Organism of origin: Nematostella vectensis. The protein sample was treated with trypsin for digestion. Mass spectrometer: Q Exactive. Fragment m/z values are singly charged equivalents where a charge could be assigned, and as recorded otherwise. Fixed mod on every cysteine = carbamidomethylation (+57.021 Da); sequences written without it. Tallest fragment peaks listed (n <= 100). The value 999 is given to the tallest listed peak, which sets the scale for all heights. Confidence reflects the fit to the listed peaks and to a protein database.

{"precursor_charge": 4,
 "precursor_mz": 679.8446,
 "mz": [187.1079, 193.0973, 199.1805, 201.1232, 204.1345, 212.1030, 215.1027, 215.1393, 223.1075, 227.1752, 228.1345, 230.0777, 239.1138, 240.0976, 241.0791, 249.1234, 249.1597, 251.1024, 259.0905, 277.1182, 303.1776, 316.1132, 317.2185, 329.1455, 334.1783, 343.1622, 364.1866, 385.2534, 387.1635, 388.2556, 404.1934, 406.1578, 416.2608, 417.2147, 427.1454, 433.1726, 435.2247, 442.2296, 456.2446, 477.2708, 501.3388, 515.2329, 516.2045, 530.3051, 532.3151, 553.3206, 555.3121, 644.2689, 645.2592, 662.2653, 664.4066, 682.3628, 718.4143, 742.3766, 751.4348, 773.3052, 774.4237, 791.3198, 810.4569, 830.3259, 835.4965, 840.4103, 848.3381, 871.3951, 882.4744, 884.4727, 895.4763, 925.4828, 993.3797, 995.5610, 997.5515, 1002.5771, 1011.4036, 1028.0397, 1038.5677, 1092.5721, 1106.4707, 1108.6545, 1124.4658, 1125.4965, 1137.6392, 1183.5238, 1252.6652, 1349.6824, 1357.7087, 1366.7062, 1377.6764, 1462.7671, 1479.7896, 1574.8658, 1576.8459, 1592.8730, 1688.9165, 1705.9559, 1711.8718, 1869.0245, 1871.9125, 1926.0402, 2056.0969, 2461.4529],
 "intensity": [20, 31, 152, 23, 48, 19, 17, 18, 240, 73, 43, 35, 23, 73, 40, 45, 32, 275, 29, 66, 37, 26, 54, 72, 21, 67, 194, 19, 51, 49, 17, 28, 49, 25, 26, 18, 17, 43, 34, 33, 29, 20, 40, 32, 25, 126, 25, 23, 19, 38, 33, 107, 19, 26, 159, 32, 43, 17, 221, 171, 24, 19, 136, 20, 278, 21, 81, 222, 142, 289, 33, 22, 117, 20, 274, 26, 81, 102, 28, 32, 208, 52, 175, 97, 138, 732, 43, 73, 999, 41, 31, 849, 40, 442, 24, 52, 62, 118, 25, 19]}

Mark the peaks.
{"303.1776": "y2 +QR", "416.2608": "y3 +I", "553.3206": "y4 +H", "682.3628": "y5 +E", "810.4569": "y6 +K", "925.4828": "y7 +D", "1038.5677": "y8 +L", "1137.6392": "y9 +V", "1252.6652": "y10 +D", "1366.7062": "y11 +N", "456.2446": "y11^3+", "1479.7896": "y12 +I", "1592.8730": "y13 +I", "1705.9559": "y14 +L", "1869.0245": "y15 +Y", "1926.0402": "y16 +G", "1028.0397": "y17^2+ +E", "1092.5721": "y18^2+ +E", "404.1934": "b3 +QQF", "791.3198": "b6 +EEE", "848.3381": "b7 +G", "1011.4036": "b8 +Y", "1349.6824": "y11-17", "1462.7671": "y12-17", "1574.8658": "y13-18", "1688.9165": "y14-17", "239.1138": "b2-18", "240.0976": "b2-17", "387.1635": "b3-17", "516.2045": "b4-17", "644.2689": "b5-18", "773.3052": "b6-18", "830.3259": "b7-18", "1106.4707": "b9-18", "187.1079": "int. DV-28", "199.1805": "int. LI-28", "215.1027": "int. DV", "227.1752": "int. LI", "228.1345": "int. IN", "230.0777": "int. ND", "249.1234": "int. FE-28", "259.0905": "int. EE", "277.1182": "int. FE", "316.1132": "int. EEG", "329.1455": "int. NDV", "334.1783": "int. GYL", "343.1622": "int. IND", "406.1578": "int. FEE", "442.2296": "int. INDV"}

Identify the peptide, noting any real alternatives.
QQFEEEGYLIINDVLDKEHIQR, probability 99%

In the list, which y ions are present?
y2, y3, y4, y5, y6, y7, y8, y9, y10, y11, y12, y13, y14, y15, y16, y17 and y18.

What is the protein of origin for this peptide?
Phytanoyl-CoA dioxygenase (NEMVEDRAFT_v1g238707, A7RJA0), residues 60 to 81.

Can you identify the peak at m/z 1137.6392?
m/z 1137.6392 is due to y9, that is, the last 9 residues (VLDKEHIQR), charge 1+.